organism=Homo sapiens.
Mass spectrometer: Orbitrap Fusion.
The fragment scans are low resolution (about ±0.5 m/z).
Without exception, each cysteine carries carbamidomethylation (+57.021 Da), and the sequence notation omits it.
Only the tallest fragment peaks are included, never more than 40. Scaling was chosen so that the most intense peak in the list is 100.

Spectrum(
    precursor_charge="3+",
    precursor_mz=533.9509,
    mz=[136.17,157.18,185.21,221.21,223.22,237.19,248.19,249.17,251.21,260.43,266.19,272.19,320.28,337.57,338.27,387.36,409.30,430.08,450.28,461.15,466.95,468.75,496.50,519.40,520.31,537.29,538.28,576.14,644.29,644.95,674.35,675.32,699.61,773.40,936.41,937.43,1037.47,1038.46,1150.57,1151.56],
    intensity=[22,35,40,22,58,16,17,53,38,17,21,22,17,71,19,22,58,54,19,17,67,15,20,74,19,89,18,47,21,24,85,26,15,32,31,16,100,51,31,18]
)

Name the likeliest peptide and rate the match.
1. LAQHITYVHQHSR[Label:13C(6)15N(4)] - 99%

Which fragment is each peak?
272.19 y2 | 409.30 y3 | 537.29 y4 | 674.35 y5 | 773.40 y6 | 387.36 y6 2+ | 936.41 y7 | 468.75 y7 2+ | 1037.47 y8 | 519.40 y8 2+ | 1150.57 y9 | 576.14 y9 2+ | 644.29 y10 2+ | 430.08 y10 3+ | 496.50 y12 3+ | 450.28 b4 | 157.18 a2 | 185.21 y1 or b2 | 699.61 b12-H2O 2+ or y11-H2O 2+ | 136.17 imm(Y) | 538.28 y4 iso1 | 675.32 y5 iso1 | 937.43 y7 iso1 | 1038.46 y8 iso1 | 1151.56 y9 iso1